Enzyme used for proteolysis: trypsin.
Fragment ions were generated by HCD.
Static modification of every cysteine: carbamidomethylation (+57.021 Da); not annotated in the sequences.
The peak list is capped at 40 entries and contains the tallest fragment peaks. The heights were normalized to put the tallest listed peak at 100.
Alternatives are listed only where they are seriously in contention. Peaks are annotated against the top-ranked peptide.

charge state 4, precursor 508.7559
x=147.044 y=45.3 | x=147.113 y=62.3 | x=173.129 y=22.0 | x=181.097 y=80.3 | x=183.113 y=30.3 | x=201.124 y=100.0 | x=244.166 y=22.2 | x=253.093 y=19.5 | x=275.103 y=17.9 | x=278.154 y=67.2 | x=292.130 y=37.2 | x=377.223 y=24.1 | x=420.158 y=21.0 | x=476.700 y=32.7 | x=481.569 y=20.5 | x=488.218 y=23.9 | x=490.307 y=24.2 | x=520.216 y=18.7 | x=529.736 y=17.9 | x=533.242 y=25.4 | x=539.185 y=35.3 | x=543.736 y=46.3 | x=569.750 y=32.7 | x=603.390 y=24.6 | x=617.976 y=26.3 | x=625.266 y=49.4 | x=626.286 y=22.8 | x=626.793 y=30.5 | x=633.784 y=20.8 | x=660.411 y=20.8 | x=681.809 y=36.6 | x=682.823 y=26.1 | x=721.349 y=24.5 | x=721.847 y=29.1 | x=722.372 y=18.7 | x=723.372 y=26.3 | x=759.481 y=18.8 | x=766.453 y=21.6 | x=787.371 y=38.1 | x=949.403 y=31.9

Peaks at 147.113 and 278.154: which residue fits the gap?
Peak-to-peak difference 131.041; matches methionine (M), residue mass 131.040.

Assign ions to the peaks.
147.113 → y(1) +K
278.154 → y(2) +M
377.223 → y(3) +V
490.307 → y(4) +L
603.390 → y(5) +L
766.453 → y(6) +Y
721.349 → y(12)^2+
292.130 → b(2) +YQ
633.784 → b(11)^2+
275.103 → b(2)-NH3
625.266 → b(11)-NH3^2+
721.847 → y(12)^2+ 13C

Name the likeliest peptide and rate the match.
YQVSIHDNGDHYLLVMK
Confidence: almost certain, 99%

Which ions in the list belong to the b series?
b2 and b11.